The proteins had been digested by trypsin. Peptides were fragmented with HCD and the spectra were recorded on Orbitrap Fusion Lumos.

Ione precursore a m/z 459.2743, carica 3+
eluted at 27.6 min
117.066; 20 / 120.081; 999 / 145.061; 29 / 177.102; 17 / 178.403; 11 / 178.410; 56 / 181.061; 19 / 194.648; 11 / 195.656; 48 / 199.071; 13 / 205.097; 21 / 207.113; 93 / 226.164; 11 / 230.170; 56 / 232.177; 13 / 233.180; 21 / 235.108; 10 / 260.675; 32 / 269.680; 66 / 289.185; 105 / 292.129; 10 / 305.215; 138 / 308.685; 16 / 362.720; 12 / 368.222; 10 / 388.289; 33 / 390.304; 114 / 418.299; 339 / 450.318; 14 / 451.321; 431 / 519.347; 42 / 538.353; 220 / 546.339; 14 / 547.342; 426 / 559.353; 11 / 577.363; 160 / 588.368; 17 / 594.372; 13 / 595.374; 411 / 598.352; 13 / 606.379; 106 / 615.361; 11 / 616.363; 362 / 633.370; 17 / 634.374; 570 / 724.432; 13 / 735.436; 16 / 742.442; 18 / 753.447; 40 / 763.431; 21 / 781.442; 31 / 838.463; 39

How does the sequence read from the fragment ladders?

Given a precursor m/z of 459.2743 and a charge of 3+, the neutral mass equals 1374.801 Da.

y ladder, read from the C-terminal end, beginning with water plus a proton (19.018):
y1 451.321: +432.303 = K(+304.21)
y2 538.353: +87.032 = S
y3 595.374: +57.021 = G
y4 742.442: +147.068 = F
From the last y ion to the whole peptide (MH+): 633.37 = residues left unassigned

Starting from a proton (1.007), the b series reads from the N-terminus:
b1 418.299: +417.292 = L/I with the terminal +304.21
b2 547.342: +129.043 = E
b3 634.374: +87.032 = S
b4 781.442: +147.068 = F
b5 838.463: +57.021 = G
What remains between the final b ion and the whole peptide (MH+, less water)? 519.33 = a mass that would fit K(+304.21) + S

The matched peptide is (tmtpro)-IESFGSK(tmtpro), calculated mass 1374.800 Da. These steps cannot tell L from I.

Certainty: very strong, 99%
Marked peaks: 451.321 y1+, 226.164 y1++, 538.353 y2+, 269.680 y2++, 595.374 y3+, 742.442 y4+, 418.299 b1+, 547.342 b2+, 634.374 b3+, 781.442 b4+, 838.463 b5+, 260.675 y2-H2O++, 577.363 y3-H2O+, 289.185 y3-H2O++, 724.432 y4-H2O+, 362.720 y4-H2O++, 616.363 b3-H2O+, 763.431 b4-H2O+, 390.304 a1+, 519.347 a2+, 606.379 a3+, 753.447 a4+, 117.066 int GS-CO, 145.061 int GS, 177.102 int FG-CO, 205.097 int FG, 207.113 int SF-CO, 235.108 int SF, 292.129 int SFG, 120.081 imm(F), 305.215 whole tag